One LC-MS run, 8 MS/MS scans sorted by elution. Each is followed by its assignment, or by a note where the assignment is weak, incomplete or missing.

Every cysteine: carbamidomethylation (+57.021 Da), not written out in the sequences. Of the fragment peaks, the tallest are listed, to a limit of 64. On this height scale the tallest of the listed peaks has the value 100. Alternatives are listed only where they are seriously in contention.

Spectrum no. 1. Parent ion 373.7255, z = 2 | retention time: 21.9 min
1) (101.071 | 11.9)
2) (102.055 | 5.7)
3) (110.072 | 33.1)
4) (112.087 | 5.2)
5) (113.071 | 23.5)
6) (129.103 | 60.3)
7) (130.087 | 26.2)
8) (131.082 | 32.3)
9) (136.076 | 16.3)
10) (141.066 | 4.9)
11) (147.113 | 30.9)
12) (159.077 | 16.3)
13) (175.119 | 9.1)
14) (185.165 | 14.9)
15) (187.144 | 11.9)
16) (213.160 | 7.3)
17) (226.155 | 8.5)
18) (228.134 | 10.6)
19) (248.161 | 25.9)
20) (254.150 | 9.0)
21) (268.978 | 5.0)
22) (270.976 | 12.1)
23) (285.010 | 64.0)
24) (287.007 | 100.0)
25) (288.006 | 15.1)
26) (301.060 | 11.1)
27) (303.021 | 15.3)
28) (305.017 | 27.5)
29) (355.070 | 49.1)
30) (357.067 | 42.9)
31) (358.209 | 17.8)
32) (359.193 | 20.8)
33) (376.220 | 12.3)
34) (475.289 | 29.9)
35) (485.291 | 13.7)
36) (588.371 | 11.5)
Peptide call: GTLVQTK, probability 0.90
Fragment assignments: imm. Q at 101.071 | y1-H2O at 129.103 | y1-NH3 at 130.087 | a2 at 131.082 | b2-H2O at 141.066 | y1 at 147.113 | b2 at 159.077 | y2 at 248.161 | b3-H2O at 254.150 | y3-H2O at 358.209 | y3-NH3 at 359.193 | y3 at 376.220 | y4 at 475.289 | y5 at 588.371

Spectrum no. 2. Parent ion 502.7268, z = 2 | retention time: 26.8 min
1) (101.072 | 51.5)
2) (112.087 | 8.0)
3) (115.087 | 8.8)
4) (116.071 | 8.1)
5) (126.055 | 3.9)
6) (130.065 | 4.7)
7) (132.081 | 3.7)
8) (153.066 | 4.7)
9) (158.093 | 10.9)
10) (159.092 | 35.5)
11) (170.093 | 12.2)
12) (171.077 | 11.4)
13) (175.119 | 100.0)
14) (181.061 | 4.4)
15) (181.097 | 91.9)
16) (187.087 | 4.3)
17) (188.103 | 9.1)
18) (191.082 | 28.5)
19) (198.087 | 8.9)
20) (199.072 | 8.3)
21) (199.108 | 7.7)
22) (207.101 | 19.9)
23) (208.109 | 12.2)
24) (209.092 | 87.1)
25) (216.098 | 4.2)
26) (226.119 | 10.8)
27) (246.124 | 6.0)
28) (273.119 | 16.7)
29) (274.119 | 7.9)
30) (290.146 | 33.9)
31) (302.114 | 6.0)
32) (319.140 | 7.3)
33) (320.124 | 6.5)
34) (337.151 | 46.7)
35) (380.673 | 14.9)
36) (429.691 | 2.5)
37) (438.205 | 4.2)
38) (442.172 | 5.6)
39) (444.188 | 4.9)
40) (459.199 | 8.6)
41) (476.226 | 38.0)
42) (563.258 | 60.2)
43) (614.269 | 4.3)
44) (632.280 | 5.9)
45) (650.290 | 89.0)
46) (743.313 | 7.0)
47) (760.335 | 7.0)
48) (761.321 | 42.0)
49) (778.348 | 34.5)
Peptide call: none found

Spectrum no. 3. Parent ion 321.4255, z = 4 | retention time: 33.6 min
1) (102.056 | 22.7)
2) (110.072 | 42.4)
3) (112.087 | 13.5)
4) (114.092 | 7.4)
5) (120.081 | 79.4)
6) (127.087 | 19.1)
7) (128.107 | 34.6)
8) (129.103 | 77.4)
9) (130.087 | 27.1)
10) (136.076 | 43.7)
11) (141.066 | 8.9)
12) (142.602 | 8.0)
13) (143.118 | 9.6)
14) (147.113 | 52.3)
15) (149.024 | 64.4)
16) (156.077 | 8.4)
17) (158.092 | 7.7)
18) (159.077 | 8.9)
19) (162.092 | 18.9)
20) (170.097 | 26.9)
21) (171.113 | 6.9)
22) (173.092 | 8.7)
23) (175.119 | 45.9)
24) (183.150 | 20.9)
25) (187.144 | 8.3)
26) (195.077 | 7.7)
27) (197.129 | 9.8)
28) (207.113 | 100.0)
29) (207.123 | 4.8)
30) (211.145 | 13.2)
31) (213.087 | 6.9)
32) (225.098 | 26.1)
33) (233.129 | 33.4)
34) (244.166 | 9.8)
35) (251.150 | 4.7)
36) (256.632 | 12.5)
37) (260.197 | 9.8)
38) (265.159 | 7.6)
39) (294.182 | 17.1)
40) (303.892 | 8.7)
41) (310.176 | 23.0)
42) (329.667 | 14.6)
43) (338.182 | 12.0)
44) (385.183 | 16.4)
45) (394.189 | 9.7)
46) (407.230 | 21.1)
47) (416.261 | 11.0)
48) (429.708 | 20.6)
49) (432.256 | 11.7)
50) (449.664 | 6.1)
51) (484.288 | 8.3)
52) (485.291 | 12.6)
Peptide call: LGNQEPGGQAALK, probability 0.90
Fragment assignments: imm. E at 102.056 | y1-H2O at 129.103 | y1-NH3 at 130.087 | a2 at 143.118 | y1 at 147.113 | b2 at 171.113 | y2 at 260.197 | y6 2+ at 294.182

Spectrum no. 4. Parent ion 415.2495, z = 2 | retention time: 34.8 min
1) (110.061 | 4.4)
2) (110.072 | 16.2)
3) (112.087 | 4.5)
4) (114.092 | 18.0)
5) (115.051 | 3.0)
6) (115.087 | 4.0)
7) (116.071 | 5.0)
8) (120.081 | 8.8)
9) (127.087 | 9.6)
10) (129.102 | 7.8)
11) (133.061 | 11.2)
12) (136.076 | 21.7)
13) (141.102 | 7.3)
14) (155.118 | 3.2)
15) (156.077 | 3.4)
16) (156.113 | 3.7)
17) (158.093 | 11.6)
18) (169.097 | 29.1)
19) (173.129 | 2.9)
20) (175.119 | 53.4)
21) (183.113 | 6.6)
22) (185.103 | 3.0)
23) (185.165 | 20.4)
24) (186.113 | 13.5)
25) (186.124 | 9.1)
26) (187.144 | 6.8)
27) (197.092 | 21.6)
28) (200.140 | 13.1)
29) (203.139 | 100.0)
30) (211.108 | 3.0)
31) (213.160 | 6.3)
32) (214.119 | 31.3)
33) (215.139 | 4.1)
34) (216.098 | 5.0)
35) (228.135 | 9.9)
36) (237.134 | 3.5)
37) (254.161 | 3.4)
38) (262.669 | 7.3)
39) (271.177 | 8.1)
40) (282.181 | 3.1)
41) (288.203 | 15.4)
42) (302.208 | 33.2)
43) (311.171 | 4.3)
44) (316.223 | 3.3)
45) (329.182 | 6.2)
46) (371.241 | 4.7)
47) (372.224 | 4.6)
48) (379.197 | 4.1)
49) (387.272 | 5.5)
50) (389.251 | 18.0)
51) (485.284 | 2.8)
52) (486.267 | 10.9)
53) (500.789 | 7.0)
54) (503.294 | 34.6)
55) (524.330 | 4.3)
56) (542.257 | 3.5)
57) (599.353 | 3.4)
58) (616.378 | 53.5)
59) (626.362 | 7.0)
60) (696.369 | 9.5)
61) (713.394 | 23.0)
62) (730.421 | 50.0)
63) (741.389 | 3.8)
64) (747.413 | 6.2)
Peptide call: VNLNTLR, probability 0.99
Fragment assignments: imm. R-NH3 at 112.087 | y1-NH3 at 158.093 | y1 at 175.119 | a2 at 186.124 | TL-CO internal at 187.144 | b2-NH3 at 197.092 | NL-CO internal at 200.140 | b2 at 214.119 | TL internal at 215.139 | NT internal at 216.098 | NL internal at 228.135 | y2-NH3 at 271.177 | y2 at 288.203 | LNT-H2O internal at 311.171 | LNT internal at 329.182 | y3-H2O at 371.241 | y3-NH3 at 372.224 | y3 at 389.251 | y4-H2O at 485.284 | y4-NH3 at 486.267 | y4 at 503.294 | y5-NH3 at 599.353 | y5 at 616.378 | y6-NH3 at 713.394 | y6 at 730.421

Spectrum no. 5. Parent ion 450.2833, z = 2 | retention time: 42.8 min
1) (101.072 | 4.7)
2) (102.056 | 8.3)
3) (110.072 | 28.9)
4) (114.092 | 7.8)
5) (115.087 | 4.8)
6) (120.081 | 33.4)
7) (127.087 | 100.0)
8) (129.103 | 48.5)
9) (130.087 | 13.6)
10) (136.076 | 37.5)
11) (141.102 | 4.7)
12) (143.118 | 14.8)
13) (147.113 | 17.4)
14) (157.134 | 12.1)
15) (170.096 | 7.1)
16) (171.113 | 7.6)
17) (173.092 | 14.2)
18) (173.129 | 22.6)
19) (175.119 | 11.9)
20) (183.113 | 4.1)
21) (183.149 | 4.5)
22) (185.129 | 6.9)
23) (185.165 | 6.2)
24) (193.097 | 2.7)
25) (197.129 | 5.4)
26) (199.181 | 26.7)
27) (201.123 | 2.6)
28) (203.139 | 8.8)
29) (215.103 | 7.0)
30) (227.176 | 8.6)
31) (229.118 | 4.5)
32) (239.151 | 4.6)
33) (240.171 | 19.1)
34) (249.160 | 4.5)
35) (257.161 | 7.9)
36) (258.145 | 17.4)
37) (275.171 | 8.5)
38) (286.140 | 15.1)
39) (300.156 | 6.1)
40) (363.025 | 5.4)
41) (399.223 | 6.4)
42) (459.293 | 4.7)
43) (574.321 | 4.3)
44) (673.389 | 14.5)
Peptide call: ILVDALQK, probability 0.95
Fragment assignments: imm. Q at 101.072 | y1-H2O at 129.103 | y1-NH3 at 130.087 | y1 at 147.113 | a2 at 199.181 | b2 at 227.176 | y2-H2O at 257.161 | y2-NH3 at 258.145 | y2 at 275.171 | y4 at 459.293 | y5 at 574.321 | y6 at 673.389

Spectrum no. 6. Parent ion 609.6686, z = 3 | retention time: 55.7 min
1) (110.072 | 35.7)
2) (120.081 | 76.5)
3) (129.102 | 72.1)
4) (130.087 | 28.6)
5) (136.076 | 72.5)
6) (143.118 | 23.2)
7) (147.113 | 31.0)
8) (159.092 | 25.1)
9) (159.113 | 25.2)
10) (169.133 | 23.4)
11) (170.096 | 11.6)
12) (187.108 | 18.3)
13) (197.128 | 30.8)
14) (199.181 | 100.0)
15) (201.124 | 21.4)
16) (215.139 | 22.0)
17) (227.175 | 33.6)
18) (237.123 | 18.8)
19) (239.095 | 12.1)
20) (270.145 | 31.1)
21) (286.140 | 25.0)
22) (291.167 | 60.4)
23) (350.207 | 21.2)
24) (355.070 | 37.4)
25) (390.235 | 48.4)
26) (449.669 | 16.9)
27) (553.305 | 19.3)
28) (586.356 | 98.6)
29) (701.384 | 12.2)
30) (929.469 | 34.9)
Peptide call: LITSVADVVNNDPVVGSK, probability 0.90
Fragment assignments: y1-H2O at 129.102 | y1-NH3 at 130.087 | y1 at 147.113 | PV-CO internal at 169.133 | y4-NH3 2+ at 187.108 | PV internal at 197.128 | a2 at 199.181 | IT internal at 215.139 | b2 at 227.175 | VAD internal at 286.140 | y3 at 291.167 | y4 at 390.235 | y6 at 586.356 | y7 at 701.384 | y9 at 929.469

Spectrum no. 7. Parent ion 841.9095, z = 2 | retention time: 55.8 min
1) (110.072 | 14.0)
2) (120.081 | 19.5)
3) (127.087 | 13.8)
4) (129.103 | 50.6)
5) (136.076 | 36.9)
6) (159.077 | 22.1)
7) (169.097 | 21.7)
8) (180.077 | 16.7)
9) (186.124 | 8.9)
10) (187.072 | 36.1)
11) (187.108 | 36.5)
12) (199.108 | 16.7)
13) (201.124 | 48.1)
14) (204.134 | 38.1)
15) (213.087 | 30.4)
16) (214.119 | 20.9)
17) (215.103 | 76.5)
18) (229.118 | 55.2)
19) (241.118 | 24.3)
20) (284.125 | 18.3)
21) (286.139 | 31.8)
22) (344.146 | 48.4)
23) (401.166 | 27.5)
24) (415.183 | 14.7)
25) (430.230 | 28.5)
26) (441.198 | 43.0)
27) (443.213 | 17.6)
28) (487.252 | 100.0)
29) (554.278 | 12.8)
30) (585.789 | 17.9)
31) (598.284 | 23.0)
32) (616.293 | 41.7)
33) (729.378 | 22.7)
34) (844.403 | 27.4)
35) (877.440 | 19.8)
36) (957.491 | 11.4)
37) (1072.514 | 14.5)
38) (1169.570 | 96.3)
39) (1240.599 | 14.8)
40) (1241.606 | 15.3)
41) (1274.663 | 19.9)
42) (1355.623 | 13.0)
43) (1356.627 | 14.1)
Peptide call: VDIDAPDLDIEGPEGK, probability 0.99
Fragment assignments: y1-H2O at 129.103 | DA-CO internal at 159.077 | AP internal at 169.097 | y2-H2O at 186.124 | DA internal at 187.072 | a2 at 187.108 | DI-CO internal at 201.124 | y2 at 204.134 | PD internal at 213.087 | b2 at 215.103 | DI internal at 229.118 | DAP internal at 284.125 | DID internal at 344.146 | DIDA internal at 415.183 | y4 at 430.230 | PDLD internal at 441.198 | b4 at 443.213 | y5 at 487.252 | PDLDI internal at 554.278 | y6-H2O at 598.284 | y6 at 616.293 | y7 at 729.378 | y8 at 844.403 | y9 at 957.491 | y10 at 1072.514 | y11 at 1169.570 | y12 at 1240.599 | y12 isotope at 1241.606 | y13 at 1355.623 | y13 isotope at 1356.627

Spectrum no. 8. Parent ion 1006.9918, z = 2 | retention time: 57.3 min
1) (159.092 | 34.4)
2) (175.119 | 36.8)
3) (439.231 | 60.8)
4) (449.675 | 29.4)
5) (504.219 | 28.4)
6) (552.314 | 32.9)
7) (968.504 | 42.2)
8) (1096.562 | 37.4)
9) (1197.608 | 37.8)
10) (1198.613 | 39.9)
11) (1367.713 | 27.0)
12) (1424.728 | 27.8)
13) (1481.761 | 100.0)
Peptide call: GGSSGWGGGLTQSESIITYR, probability 0.90
Fragment assignments: imm. W at 159.092 | y1 at 175.119 | y3 at 439.231 | y4 at 552.314 | y8 at 968.504 | y9 at 1096.562 | y10 at 1197.608 | y10 isotope at 1198.613 | y12 at 1367.713 | y13 at 1424.728 | y14 at 1481.761

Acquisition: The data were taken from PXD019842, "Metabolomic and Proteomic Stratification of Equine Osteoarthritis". Derived from Equus caballus. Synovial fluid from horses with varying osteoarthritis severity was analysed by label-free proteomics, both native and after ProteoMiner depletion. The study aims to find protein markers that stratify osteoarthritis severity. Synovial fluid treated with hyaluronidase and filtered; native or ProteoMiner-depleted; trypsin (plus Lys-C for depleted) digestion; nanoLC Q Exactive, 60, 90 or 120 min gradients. The sample: material: synovial fluid; extract: ProteoMiner depleted. Cleavage enzyme: trypsin. What were the spectra measured on? Q Exactive.